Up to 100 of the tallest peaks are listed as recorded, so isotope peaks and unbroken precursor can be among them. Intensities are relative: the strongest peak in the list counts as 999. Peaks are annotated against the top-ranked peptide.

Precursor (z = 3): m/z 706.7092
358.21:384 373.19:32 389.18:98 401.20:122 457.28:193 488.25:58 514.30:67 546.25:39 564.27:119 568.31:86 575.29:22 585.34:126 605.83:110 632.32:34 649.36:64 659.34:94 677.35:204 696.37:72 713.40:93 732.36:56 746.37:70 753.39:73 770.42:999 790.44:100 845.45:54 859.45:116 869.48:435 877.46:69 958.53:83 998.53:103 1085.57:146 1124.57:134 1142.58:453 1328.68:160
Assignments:
* 358.21 = y4
* 457.28 = y5 +V
* 585.34 = y6 +Q
* 713.40 = y7 +Q
* 770.42 = y8 +G
* 869.48 = y9 +V
* 998.53 = y10 +E
* 1085.57 = y11 +S
* 1142.58 = y12 +G
* 1328.68 = y14 +SV
* 564.27 = b5
* 677.35 = b6 +I
* 790.44 = b7 +I
* 877.46 = b8 +S
* 568.31 = y6-NH3
* 696.37 = y7-NH3
* 753.39 = y8-NH3
* 1124.57 = y12-H2O
* 546.25 = b5-H2O
* 659.34 = b6-H2O
* 859.45 = b8-H2O
* 958.53 = b9-H2O
* 649.36 = a6
Assignment: YLTGEIISVGSEVGQQVGPGK 0.99
Modifications: none
Calculated monoisotopic mass: 2117.1004 Da
Intensity explained: 86%
Bonds covered: 13 of 20
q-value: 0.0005
Neutral mass: 2117.106 Da
Order not shown by the fragments: Y1-E5, G18-K21

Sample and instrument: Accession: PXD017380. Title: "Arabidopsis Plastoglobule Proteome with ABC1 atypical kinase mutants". This sample is of Arabidopsis thaliana origin. Recorded for this sample: strain: Col-0; time: 2.5 weeks growth; medium: soil, 16 hour photoperiod. Digest: trypsin. These spectra were measured on Q Exactive.